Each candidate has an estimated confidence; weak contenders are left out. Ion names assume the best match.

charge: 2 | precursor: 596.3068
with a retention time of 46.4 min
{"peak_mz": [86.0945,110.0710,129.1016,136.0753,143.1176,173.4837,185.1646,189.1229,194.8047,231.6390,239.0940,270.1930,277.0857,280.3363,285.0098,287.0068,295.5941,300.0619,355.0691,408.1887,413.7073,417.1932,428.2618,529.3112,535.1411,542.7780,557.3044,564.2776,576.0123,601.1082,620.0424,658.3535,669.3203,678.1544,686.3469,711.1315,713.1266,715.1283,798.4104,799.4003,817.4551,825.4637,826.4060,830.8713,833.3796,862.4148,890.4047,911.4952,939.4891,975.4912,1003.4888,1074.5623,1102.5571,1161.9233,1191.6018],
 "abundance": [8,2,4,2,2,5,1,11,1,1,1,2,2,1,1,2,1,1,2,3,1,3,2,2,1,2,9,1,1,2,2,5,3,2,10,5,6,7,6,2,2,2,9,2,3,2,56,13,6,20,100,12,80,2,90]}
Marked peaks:
86.09 → imm L/I
189.12 → y2
270.19 → b2
277.09 → int(EM(ox))
408.19 → b7-18^2
417.19 → b7^2
428.26 → b4
529.31 → a5
542.78 → b10-18^2
557.30 → b5
658.35 → a6
669.32 → b6-17
686.35 → b6
826.41 → b8-64
833.38 → b7
862.41 → a8
890.40 → b8
939.49 → b9-64
975.49 → a9
1003.49 → b9
1074.56 → a10
1102.56 → b10
1191.60 → precursor
Likeliest peptide: RLSAEEM(ox)GLVA
Estimated confidence: 99%
Modified residues: oxidation on M7 | Formula: C49H86N14O18S | Error: +2.1 ppm | Intensity explained: 83% | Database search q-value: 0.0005 | Organism: Homo sapiens | Precursor neutral mass: 1190.599 Da

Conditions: The biological source of the sample is Homo sapiens. Sample conditions: run type: fraction series; strain: SK-N-MC expressing HLA-A*02:01; material: cells; health: Ewing sarcoma; treatment: untreated; extract: HLA class I peptides (bb7.2 immunoprecipitation); fraction: 10. The spectra come from peptides that were not subjected to protease digestion. MS used: Orbitrap Fusion.